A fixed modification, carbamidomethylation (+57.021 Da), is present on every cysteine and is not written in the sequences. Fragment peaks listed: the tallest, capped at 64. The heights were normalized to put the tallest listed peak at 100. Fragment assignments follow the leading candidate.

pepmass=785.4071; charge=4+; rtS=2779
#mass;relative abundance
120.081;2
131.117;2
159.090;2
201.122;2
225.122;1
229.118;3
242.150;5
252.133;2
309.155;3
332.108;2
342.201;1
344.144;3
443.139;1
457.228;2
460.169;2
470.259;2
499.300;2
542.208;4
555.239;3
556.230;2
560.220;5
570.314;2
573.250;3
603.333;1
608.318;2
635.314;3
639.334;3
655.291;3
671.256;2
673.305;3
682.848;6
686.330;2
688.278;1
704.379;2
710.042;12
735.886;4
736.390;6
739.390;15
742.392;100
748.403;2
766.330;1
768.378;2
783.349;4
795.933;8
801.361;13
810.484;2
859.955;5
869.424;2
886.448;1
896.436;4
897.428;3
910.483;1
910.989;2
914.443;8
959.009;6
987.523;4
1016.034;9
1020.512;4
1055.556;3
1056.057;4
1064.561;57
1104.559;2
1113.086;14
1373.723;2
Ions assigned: 120.081 -> imm F, 201.122 -> IS internal, 225.122 -> b2-NH3, 229.118 -> DL internal, 242.150 -> b2, 252.133 -> PPG internal, 309.155 -> PPGG internal, 332.108 -> SED internal, 342.201 -> LDL internal, 344.144 -> DLD internal, 457.228 -> DLDL internal, 460.169 -> QSED internal, 555.239 -> b5-H2O, 556.230 -> b5-NH3, 573.250 -> b5, 608.318 -> y6, 639.334 -> y12^2, 682.848 -> y13^2, 686.330 -> b6, 710.042 -> y21^3, 739.390 -> y14^2, 742.392 -> y22^3, 783.349 -> b7-H2O, 795.933 -> y15^2, 801.361 -> b7, 859.955 -> y16^2, 886.448 -> a8, 896.436 -> b8-H2O, 910.483 -> y17^2, 910.989 -> y17^2 isotope, 914.443 -> b8, 959.009 -> y18^2, 987.523 -> y19^2, 1016.034 -> y20^2, 1020.512 -> y10, 1055.556 -> y21-H2O^2, 1056.057 -> y21-H2O^2 isotope, 1064.561 -> y21^2, 1113.086 -> y22^2
Best candidate: LQSEDLDLPPGGPTQIISTRPSVEAFGGTR (99%)
Mods: none | Monoisotopic mass: 3137.5993 Da | Mass error: -0.0 ppm | Share of listed intensity explained: 84% | Bonds covered: 17 of 29 | Source protein: Endonuclease/exonuclease/phosphatase family domain-containing protein 1 (EEPD1, Q7L9B9) | Neutral mass: 3137.599 Da

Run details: Organism of origin: Homo sapiens. The method of fragmentation was HCD.